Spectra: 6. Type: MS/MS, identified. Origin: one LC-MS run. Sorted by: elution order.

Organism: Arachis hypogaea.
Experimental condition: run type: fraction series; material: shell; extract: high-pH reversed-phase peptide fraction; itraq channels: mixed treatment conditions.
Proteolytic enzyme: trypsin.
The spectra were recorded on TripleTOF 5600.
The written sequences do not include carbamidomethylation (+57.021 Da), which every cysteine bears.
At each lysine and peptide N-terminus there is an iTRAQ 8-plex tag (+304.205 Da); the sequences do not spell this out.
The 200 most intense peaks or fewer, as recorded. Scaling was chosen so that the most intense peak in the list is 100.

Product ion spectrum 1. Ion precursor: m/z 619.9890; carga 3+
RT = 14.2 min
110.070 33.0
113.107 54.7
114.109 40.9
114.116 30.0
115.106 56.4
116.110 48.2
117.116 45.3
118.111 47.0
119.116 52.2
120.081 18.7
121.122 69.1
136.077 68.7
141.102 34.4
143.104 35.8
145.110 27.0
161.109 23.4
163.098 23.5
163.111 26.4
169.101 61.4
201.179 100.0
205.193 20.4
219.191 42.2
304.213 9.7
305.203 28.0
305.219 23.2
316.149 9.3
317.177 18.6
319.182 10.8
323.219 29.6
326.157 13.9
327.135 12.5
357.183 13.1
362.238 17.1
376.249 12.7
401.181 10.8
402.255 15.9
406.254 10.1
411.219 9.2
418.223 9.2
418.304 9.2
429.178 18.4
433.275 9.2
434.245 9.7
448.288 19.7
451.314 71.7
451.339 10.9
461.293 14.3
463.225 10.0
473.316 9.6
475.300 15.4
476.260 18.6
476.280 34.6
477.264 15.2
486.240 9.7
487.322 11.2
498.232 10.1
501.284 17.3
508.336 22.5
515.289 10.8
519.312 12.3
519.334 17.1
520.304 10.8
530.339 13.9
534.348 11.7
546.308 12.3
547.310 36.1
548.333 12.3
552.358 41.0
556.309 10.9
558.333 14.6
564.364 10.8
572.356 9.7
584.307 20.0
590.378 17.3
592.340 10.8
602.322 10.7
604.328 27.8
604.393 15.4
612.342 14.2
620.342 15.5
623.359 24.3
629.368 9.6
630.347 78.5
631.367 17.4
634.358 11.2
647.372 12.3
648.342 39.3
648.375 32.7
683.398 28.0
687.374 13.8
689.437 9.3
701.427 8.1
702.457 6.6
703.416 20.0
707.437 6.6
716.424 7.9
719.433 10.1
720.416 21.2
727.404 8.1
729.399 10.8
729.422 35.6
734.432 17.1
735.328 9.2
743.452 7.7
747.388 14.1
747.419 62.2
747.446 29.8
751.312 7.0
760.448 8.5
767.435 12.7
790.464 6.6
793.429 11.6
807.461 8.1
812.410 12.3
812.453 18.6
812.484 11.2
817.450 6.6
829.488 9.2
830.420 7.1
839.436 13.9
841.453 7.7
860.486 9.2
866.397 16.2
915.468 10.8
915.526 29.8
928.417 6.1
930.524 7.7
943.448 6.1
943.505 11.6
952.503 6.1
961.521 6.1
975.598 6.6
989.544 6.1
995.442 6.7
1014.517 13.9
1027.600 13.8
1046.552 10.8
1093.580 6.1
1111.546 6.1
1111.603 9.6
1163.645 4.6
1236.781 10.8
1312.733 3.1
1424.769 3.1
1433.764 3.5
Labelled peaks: 451.314 = y1 +K, 552.358 = y2 +T, 683.398 = y3 +M, 812.453 = y4 +E, 943.505 = y5 +M, 1014.517 = y6 +A, 1111.603 = y7 +P, 556.309 = y7^2, 362.238 = b1 +G, 476.280 = b2 +N, 547.310 = b3 +A, 648.375 = b4 +T, 747.419 = b5 +V, 915.526 = b7 +PA, 1046.552 = b8 +M, 534.348 = y2-H2O, 463.225 = y5-H2O^2, 1093.580 = y7-H2O, 647.372 = y9-H2O^2, 630.347 = b4-H2O, 729.422 = b5-H2O, 448.288 = a2, 519.312 = a3, 719.433 = a5, 429.178 = internal-PAME, 305.219 = tag ion, 113.107 = reporter, 114.109 = reporter, 114.116 = reporter, 115.106 = reporter, 116.110 = reporter, 117.116 = reporter, 118.111 = reporter, 119.116 = reporter, 121.122 = reporter
Possible sequences: {"GNATVPAMEMTK": "99%"}
Theoretical neutral mass: 1856.9950 Da | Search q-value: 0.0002

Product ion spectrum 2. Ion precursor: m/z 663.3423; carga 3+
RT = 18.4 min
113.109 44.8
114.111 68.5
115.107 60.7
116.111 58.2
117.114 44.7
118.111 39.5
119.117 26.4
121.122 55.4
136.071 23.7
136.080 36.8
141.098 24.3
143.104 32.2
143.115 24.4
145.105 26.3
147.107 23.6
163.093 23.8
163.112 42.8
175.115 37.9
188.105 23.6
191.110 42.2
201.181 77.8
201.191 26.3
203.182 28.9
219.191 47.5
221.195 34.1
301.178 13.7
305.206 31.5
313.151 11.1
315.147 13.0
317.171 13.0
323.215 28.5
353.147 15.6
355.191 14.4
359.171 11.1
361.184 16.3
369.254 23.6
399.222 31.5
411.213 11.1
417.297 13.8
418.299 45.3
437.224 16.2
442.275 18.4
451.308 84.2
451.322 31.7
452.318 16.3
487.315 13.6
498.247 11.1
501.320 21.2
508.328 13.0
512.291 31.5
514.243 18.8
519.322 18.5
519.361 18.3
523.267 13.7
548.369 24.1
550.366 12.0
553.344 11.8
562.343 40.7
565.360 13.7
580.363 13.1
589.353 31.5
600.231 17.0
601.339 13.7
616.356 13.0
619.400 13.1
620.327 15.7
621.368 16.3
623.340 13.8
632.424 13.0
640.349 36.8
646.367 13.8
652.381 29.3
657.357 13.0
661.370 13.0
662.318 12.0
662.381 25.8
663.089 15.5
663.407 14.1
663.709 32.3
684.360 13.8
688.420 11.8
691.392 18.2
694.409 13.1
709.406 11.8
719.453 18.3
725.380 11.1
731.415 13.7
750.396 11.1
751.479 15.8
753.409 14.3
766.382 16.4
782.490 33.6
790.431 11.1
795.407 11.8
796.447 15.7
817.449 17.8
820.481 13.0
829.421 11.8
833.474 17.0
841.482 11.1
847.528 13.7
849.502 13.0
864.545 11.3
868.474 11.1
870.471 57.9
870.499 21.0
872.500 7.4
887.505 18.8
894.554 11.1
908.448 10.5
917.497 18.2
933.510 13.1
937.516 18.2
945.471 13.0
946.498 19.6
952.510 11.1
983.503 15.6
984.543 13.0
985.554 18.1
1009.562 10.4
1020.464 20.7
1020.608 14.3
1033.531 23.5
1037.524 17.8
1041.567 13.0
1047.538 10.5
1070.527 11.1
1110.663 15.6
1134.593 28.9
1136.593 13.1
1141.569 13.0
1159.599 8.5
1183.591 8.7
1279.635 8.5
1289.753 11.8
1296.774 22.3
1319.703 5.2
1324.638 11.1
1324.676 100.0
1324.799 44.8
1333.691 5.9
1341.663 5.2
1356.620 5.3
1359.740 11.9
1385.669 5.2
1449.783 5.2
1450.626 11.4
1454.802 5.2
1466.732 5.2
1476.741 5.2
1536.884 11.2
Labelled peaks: 175.115 = y1 +R, 399.222 = y3 +SH, 512.291 = y4 +L, 640.349 = y5 +Q, 868.474 = y7 +EV, 983.503 = y8 +D, 1070.527 = y9 +S, 1141.569 = y10 +A, 1356.620 = y12 +SQ, 418.299 = b1 +L, 519.361 = b2 +T, 632.424 = b3 +I, 719.453 = b4 +S, 847.528 = b5 +Q, 1476.741 = b11, 191.110 = y3-H2O^2, 623.340 = y5-NH3, 501.320 = b2-H2O, 657.357 = prec-H2O^3, 113.109 = reporter, 114.111 = reporter, 115.107 = reporter, 116.111 = reporter, 117.114 = reporter, 118.111 = reporter, 119.117 = reporter, 121.122 = reporter
Possible sequences: {"LTISQASDEVQLSHR": "99%"}
Theoretical neutral mass: 1987.0641 Da | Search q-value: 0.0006

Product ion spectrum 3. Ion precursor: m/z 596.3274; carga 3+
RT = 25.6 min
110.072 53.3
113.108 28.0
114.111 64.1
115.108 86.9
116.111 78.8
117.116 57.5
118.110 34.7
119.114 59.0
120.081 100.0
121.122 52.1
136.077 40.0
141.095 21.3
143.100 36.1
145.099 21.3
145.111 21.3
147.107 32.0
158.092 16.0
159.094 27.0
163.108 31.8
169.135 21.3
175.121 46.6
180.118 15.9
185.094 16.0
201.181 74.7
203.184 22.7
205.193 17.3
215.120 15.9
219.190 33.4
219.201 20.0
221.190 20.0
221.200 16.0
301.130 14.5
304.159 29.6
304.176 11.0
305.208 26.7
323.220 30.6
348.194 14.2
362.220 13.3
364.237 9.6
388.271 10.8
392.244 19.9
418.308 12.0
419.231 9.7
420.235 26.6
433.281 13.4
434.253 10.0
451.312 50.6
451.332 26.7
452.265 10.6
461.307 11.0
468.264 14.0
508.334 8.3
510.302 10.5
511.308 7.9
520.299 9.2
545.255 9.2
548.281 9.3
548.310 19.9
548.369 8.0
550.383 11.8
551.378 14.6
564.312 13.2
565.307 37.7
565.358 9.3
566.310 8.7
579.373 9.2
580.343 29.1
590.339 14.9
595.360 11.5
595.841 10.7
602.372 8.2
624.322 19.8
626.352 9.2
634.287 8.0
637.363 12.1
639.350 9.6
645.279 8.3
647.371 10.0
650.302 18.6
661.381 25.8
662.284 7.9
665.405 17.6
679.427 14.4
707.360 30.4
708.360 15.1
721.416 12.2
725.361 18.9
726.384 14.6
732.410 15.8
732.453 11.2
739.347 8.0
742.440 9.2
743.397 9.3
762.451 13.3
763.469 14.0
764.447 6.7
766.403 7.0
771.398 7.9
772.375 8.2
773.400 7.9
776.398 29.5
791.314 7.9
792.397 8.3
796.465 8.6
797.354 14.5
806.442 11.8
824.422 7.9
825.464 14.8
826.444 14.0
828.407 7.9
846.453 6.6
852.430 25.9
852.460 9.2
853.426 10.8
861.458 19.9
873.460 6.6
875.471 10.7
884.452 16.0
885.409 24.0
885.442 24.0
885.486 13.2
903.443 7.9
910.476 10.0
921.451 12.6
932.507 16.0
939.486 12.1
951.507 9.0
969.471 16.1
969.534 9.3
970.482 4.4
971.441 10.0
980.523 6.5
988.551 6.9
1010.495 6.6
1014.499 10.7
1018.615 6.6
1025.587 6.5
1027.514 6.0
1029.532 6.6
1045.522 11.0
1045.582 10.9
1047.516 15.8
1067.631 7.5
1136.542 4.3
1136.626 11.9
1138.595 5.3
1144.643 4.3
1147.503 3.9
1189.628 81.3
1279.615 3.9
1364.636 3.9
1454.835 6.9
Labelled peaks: 451.312 = y1 +K, 579.373 = y2 +Q, 742.440 = y3 +Y, 420.235 = b1 +D, 548.310 = b2 +Q, 661.381 = b3 +L, 732.410 = b4 +A, 861.458 = b5 +E, 932.507 = b6 +A, 1045.582 = b7 +L, 392.244 = a1, 520.299 = a2, 590.339 = prec-H2O^3, 136.077 = imm(Y), 305.208 = tag ion, 113.108 = reporter, 114.111 = reporter, 115.108 = reporter, 116.111 = reporter, 117.116 = reporter, 118.110 = reporter, 119.114 = reporter, 121.122 = reporter
Possible sequences: {"DQLAEALYQK": "90%"}
Theoretical neutral mass: 1786.0086 Da | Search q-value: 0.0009
Probably mixed in: TMSDLSIVADK, 3+, precursor 596.66. Ions: 624.322 = b3, 739.347 = b4, 852.430 = b5, 939.486 = b6

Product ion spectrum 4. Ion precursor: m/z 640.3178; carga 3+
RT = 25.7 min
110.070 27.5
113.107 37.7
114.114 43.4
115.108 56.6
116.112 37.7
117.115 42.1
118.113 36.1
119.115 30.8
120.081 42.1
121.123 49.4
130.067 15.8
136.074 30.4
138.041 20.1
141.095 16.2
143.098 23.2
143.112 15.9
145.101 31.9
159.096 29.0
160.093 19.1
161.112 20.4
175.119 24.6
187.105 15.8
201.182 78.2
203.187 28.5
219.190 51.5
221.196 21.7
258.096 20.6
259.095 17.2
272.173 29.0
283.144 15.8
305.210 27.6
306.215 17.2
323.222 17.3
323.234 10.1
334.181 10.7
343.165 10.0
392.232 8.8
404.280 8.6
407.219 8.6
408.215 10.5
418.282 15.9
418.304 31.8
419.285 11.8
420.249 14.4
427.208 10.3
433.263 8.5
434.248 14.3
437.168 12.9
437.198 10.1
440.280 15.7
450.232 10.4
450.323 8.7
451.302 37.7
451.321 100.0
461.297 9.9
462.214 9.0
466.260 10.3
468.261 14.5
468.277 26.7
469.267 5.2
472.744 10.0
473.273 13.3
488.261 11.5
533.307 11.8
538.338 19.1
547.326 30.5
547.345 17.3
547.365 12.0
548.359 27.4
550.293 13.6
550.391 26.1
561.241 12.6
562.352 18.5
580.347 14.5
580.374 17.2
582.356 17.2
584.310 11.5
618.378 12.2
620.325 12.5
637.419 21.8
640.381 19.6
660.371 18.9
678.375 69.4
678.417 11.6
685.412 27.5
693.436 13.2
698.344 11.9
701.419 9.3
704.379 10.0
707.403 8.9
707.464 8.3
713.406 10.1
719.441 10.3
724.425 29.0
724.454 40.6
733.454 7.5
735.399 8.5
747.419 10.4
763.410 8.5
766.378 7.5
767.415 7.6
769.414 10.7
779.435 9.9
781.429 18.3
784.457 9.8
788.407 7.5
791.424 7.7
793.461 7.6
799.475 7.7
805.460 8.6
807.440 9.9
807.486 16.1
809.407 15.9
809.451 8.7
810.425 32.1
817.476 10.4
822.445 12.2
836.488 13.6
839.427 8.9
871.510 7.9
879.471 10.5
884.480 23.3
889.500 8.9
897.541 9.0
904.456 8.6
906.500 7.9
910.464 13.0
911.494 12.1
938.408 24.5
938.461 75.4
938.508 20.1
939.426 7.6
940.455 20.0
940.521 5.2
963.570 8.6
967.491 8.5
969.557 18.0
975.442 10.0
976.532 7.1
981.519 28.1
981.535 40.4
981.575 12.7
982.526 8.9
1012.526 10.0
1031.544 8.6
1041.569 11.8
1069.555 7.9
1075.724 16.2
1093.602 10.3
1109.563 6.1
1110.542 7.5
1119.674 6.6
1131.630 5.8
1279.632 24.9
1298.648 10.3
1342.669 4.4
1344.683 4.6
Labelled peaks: 451.321 = y1 +K, 550.391 = y2 +V, 637.419 = y3 +S, 724.454 = y4 +S, 884.480 = y5 +C, 981.535 = y6 +P, 418.304 = b1 +L, 547.345 = b2 +E, 678.375 = b3 +M, 809.407 = b4 +M, 938.461 = b5 +E, 660.371 = b3-H2O, 791.424 = b4-H2O, 781.429 = a4, 910.464 = a5, 305.210 = tag ion, 113.107 = reporter, 114.114 = reporter, 115.108 = reporter, 116.112 = reporter, 117.115 = reporter, 118.113 = reporter, 119.115 = reporter, 121.123 = reporter, 982.526 = y6 isotope
Possible sequences: {"LEMMEPCSSVK": "99%"}
Theoretical neutral mass: 1917.9824 Da | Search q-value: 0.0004

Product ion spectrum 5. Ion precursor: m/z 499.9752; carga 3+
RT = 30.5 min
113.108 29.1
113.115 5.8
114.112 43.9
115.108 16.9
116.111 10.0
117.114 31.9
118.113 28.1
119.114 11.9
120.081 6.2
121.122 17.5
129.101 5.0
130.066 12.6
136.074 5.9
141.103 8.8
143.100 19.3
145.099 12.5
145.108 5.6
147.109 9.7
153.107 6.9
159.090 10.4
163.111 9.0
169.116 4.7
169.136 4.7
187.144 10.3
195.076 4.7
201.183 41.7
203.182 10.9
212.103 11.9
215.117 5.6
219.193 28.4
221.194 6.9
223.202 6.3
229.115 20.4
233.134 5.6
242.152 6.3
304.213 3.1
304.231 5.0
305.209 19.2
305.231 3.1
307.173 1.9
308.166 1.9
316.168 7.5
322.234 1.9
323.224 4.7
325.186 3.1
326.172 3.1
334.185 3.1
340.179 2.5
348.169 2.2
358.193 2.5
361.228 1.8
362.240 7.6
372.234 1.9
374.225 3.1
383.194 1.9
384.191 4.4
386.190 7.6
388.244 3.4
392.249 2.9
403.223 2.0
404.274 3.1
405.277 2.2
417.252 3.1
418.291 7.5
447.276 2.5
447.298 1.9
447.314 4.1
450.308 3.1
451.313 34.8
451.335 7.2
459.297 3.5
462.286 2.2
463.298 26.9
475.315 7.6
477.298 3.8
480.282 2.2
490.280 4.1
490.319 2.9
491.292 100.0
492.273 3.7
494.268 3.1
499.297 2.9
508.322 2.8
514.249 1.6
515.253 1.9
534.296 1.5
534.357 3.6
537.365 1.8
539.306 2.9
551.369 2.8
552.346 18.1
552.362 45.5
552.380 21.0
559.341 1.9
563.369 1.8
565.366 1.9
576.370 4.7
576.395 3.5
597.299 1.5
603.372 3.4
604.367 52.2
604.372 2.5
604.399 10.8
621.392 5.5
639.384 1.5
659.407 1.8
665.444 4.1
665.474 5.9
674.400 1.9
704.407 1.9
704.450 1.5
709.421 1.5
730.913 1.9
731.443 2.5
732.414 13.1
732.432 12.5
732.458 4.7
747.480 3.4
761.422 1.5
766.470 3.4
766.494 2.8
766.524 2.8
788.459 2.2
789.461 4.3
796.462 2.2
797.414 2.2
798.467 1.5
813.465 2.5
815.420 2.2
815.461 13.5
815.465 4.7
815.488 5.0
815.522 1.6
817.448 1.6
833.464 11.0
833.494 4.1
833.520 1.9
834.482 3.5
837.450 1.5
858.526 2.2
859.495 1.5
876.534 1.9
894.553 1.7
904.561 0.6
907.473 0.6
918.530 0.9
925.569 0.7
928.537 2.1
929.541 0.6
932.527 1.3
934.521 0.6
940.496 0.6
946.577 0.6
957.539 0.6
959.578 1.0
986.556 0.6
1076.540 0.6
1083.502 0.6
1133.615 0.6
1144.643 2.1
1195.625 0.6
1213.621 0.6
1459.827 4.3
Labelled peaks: 451.313 = y1 +K, 552.362 = y2 +T, 665.444 = y3 +I, 766.494 = y4 +T, 894.553 = y5 +Q, 491.292 = b1 +W, 604.367 = b2 +L, 732.432 = b3 +Q, 833.494 = b4 +T, 946.577 = b5 +I, 534.357 = y2-H2O, 876.534 = y5-H2O, 815.465 = b4-H2O, 928.537 = b5-H2O, 463.298 = a1, 576.370 = a2, 704.450 = a3, 159.090 = imm(W), 305.209 = tag ion, 113.108 = reporter, 113.115 = reporter, 114.112 = reporter, 115.108 = reporter, 116.111 = reporter, 117.114 = reporter, 118.113 = reporter, 119.114 = reporter, 121.122 = reporter, 929.541 = b5-H2O isotope
Possible sequences: {"WLQTITK": "99%"}
Theoretical neutral mass: 1496.9176 Da | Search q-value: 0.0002

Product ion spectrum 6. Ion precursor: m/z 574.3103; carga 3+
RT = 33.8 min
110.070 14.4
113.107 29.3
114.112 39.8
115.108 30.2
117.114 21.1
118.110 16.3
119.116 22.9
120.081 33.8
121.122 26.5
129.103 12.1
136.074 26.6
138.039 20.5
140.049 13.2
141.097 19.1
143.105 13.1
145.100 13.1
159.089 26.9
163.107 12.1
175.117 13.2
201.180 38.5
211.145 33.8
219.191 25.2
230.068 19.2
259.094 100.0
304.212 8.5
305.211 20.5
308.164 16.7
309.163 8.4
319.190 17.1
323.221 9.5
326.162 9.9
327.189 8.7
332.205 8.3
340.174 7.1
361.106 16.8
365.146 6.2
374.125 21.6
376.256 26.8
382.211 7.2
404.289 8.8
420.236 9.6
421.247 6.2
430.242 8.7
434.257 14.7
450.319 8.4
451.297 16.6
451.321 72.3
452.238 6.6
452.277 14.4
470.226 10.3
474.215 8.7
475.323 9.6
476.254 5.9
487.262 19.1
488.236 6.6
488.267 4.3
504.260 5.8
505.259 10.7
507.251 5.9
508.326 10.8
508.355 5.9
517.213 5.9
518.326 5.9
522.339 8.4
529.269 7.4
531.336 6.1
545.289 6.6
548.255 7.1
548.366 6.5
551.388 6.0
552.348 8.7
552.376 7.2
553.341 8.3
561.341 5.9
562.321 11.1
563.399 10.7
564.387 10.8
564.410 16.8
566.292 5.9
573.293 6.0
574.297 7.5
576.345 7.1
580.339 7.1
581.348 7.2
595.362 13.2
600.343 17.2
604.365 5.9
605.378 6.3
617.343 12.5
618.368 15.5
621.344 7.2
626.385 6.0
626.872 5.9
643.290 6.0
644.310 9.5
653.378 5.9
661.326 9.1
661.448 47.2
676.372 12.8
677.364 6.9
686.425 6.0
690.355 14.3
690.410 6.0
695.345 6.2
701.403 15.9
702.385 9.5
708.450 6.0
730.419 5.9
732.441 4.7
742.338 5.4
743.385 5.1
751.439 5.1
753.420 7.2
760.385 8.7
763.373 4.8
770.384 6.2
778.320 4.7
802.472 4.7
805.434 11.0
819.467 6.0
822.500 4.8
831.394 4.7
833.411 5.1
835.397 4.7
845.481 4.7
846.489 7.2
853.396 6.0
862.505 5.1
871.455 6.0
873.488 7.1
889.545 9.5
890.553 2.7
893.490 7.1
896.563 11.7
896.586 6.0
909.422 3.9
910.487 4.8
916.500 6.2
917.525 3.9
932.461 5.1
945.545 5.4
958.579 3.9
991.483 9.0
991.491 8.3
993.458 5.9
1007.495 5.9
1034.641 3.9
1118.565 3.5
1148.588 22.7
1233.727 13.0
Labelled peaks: 175.117 = y1 +R, 504.260 = y4 +EIS, 617.343 = y5 +I, 730.419 = y6 +I, 845.481 = y7 +D, 916.500 = y8 +A, 376.256 = b1 +A, 562.321 = b2 +W, 676.372 = b3 +N, 805.434 = b4 +E, 991.483 = b6 +AD, 487.262 = y4-NH3, 600.343 = y5-NH3, 159.089 = imm(W), 305.211 = tag ion, 113.107 = reporter, 114.112 = reporter, 115.108 = reporter, 117.114 = reporter, 118.110 = reporter, 119.116 = reporter, 121.122 = reporter, 488.267 = y4-NH3 isotope, 677.364 = b3 isotope
Possible sequences: {"AWNEADIIEISR": "90%"}
Theoretical neutral mass: 1719.9099 Da | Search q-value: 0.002